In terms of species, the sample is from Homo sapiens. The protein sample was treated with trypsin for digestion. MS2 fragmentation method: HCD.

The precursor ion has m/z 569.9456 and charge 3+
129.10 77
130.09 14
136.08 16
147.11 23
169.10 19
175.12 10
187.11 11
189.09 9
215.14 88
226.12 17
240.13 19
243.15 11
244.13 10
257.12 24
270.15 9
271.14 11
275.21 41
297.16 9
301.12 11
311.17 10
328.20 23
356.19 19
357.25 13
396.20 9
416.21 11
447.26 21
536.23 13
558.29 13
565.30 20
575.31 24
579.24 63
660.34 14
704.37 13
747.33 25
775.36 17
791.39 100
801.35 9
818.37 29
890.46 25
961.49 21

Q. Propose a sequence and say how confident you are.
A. [Carbamyl]-DKYEPAAVSEQGDKK [near certain]

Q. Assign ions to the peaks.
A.
* 129.10 = y1-H2O
* 130.09 = y1-NH3
* 136.08 = imm Y
* 147.11 = y1
* 169.10 = internal PA
* 187.11 = y3-NH3++
* 240.13 = internal PAA
* 244.13 = internal DK
* 275.21 = y2
* 301.12 = internal QGD
* 396.20 = y7++
* 447.26 = y4
* 558.29 = y5-NH3
* 565.30 = y11++
* 575.31 = y5
* 579.24 = b4
* 747.33 = b6
* 791.39 = y7
* 818.37 = b7
* 890.46 = y8
* 961.49 = y9